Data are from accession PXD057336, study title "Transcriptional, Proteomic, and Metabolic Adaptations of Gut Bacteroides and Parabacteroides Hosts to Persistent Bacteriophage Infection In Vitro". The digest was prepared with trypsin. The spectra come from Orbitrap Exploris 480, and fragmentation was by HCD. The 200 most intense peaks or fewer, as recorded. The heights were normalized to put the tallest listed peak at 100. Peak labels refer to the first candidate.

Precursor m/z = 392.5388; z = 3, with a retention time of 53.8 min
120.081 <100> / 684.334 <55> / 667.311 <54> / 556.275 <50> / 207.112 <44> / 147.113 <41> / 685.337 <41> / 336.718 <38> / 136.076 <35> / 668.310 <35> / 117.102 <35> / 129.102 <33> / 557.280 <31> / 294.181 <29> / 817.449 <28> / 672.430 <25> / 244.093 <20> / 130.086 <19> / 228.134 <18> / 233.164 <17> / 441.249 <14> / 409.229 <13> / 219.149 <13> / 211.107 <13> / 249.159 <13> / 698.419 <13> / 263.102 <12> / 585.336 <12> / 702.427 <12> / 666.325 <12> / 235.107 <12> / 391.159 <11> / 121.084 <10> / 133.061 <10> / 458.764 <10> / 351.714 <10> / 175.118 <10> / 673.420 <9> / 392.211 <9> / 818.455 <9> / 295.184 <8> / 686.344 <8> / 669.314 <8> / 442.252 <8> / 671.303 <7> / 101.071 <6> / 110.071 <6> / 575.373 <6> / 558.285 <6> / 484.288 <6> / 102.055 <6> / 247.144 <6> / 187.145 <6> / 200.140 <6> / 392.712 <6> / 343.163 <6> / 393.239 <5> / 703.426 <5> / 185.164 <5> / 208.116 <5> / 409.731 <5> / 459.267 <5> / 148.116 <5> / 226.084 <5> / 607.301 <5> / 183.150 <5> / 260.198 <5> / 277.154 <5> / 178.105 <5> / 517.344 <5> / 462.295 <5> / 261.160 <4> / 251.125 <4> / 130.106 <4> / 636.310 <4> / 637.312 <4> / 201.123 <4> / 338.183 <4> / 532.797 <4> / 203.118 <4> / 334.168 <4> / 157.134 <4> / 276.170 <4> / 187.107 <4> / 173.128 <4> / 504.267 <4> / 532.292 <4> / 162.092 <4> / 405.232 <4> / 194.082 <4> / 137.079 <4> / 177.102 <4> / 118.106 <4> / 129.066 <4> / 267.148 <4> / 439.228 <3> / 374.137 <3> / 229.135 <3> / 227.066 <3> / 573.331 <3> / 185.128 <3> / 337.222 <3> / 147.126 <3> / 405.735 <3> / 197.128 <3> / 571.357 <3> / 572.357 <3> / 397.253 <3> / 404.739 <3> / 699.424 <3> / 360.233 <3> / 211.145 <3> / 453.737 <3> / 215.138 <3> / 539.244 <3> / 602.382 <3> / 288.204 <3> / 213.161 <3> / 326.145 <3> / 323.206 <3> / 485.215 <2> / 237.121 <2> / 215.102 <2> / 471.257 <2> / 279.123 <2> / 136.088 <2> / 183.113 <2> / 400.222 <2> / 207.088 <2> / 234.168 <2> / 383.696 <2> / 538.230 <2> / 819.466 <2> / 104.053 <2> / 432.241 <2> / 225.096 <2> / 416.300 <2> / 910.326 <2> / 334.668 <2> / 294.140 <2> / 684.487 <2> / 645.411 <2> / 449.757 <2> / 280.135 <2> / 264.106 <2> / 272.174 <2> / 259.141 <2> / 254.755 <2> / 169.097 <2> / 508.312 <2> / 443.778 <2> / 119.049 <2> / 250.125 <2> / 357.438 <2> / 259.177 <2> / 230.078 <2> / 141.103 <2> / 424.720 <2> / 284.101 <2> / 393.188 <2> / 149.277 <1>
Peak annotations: 101.07 Imm-Q, 110.07 Imm-H, 120.08 Imm-F, 121.08 Imm-F isotope, 129.10 y1-H2O, 130.09 y1-NH3, 130.11 y1-H2O isotope, 147.11 y1, 148.12 y1 isotope, 207.11 a2, 208.12 a2 isotope, 235.11 b2, 260.20 y2, 326.15 TSH internal, 338.18 SHL internal, 391.16 FDQ internal, 397.25 y3, 404.74 y7-H2O^2, 405.23 y7-NH3^2, 405.74 y7-NH3^2 isotope, 439.23 LTSH internal, 471.26 y8^2, 484.29 y4, 585.34 y5, 698.42 y6, 699.42 y6 isotope
Call: SFDQLTSHLK
Chance of being right: 99%
Other possibilities: none
Mods: none; Calculated monoisotopic mass: 1174.5982 Da; Intensity explained: 26%; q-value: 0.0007; Neutral mass: 1174.595 Da
Probably mixed in: IFVDGGATLKR (3+), giving 175.12 y1, 261.16 b2, 416.30 y3, 517.34 y4, 702.43 y7, 817.45 y8